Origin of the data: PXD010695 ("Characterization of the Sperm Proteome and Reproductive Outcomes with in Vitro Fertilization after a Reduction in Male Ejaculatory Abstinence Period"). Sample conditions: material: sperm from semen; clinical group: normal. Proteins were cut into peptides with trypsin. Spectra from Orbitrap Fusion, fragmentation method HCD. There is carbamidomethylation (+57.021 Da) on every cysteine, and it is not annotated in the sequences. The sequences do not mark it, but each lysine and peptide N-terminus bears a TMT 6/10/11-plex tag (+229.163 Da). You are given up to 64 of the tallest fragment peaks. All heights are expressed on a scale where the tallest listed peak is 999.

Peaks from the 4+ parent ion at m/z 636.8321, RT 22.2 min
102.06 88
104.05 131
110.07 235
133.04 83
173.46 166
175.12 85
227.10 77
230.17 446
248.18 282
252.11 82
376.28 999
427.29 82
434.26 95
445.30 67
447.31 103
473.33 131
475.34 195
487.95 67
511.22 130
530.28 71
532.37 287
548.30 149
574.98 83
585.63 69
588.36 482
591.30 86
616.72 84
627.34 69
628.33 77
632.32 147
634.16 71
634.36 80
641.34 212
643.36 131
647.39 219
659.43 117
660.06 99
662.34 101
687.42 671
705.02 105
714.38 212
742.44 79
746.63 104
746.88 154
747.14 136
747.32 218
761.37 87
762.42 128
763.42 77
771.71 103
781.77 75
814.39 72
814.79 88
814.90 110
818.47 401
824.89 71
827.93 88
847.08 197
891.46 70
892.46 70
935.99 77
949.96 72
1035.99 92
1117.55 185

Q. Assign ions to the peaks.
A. [(376.28, "y1 +K"), (475.34, "y2 +V"), (532.37, "y3 +G"), (647.39, "y4 +N(+0.98)"), (762.42, "y5 +D"), (891.46, "y6 +E"), (1117.55, "y8 +PE"), (814.39, "y13++"), (588.36, "b4"), (687.42, "b5 +V"), (818.47, "b6 +M"), (714.38, "b12++"), (659.43, "a5"), (632.32, "precursor-H2O++++"), (227.10, "int PE"), (252.11, "int HN"), (102.06, "immonium E"), (104.05, "immonium M"), (110.07, "immonium H"), (230.17, "cleaved tag"), (814.90, "y13++ isotope"), (892.46, "y6 isotope")]

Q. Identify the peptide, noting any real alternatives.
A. STIGVMVTASHNPEEDN(+0.98)GVK
Estimated probability: 99%

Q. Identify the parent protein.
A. Phosphoacetylglucosamine mutase (PGM3, O95394), residues 55 to 74.